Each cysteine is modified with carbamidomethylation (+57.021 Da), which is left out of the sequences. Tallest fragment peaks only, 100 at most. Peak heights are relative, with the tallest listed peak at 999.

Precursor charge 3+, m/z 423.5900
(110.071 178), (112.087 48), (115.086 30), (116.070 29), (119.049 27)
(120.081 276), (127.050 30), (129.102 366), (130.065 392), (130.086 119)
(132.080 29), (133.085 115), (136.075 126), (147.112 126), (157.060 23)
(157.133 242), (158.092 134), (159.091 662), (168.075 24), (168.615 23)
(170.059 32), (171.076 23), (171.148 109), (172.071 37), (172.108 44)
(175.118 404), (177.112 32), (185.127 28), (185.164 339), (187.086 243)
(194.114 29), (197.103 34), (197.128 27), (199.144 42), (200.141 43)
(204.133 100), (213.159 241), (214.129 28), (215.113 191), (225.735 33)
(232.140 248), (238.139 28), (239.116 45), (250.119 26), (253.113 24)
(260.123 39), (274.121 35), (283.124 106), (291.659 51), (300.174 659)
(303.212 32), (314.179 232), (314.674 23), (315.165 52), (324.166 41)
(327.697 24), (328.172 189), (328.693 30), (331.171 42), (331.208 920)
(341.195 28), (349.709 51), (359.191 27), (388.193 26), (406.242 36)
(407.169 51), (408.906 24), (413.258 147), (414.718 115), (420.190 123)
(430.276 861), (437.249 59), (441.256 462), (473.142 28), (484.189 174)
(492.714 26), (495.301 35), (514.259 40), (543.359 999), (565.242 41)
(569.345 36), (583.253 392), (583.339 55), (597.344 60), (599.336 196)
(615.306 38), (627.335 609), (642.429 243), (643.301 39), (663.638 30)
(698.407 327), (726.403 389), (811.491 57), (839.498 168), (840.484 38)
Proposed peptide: GRNLWVLVVGR (prob. 99%)
Mods: none | Matched intensity: 63% | Cleavages seen: 9 of 10 | Species: Homo sapiens | Neutral mass: 1267.748 Da | Order not shown by the fragments: G1-R2
Identified fragments: y5 = 543.359 | y3 = 331.208 | y4 = 430.276 | immonium W = 159.091 | a3 = 300.174 | b5 = 627.335 | b4 = 441.256 | y1 = 175.118 | b6 = 726.403 | int VL-CO = 185.164 | a6 = 698.407 | y2 = 232.140 | y6 = 642.429 | int VL = 213.159 | y3-NH3 = 314.179 | a5 = 599.336 | y2-NH3 = 215.113 | b3 = 328.172 | a4 = 413.258 | y1-NH3 = 158.092 | int VV-CO = 171.148 | immonium R-NH3 = 112.087 | int VV = 199.144 | y7-NH3++ = 406.242 | b2-NH3 = 197.103 | b2 = 214.129

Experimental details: The sample was prepared from Homo sapiens. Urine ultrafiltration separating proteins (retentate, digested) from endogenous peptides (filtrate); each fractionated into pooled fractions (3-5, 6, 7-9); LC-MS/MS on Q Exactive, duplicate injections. The experiment used HCD for fragmentation.